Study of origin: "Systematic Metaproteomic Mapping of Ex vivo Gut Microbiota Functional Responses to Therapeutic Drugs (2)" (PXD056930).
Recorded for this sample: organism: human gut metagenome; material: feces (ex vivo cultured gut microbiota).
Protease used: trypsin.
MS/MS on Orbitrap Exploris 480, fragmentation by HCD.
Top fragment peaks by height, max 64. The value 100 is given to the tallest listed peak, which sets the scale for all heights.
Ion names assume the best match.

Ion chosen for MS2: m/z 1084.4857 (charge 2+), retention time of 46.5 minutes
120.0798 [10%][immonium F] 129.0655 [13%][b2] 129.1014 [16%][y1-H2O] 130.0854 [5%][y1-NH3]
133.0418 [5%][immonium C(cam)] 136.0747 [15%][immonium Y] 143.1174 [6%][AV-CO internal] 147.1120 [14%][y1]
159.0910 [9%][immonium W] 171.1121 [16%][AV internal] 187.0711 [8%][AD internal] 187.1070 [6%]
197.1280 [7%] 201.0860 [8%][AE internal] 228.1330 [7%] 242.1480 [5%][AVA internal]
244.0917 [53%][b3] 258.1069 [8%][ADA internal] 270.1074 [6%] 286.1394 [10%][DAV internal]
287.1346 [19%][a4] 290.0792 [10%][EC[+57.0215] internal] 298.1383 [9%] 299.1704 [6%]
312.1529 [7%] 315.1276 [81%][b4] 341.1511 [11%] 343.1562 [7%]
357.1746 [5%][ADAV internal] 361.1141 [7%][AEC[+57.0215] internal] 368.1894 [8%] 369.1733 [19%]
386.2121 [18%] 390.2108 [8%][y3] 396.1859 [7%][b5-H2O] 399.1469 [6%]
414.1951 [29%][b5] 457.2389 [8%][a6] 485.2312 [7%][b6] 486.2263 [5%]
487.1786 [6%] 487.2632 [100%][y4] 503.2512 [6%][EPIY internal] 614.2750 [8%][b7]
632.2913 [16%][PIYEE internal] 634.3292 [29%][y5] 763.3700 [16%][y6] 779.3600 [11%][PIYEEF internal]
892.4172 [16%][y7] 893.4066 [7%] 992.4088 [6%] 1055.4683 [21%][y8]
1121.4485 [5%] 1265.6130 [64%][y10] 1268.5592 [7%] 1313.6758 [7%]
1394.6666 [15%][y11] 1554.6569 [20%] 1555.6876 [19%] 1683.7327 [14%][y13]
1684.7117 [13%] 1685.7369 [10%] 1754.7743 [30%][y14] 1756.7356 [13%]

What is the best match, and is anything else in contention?
GADAVAEC[+57.0215]EPIYEEFPGWK
Estimated confidence: almost certain

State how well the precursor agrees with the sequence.
By calculation the m/z is 1084.4857, which means an error of 0.0 ppm.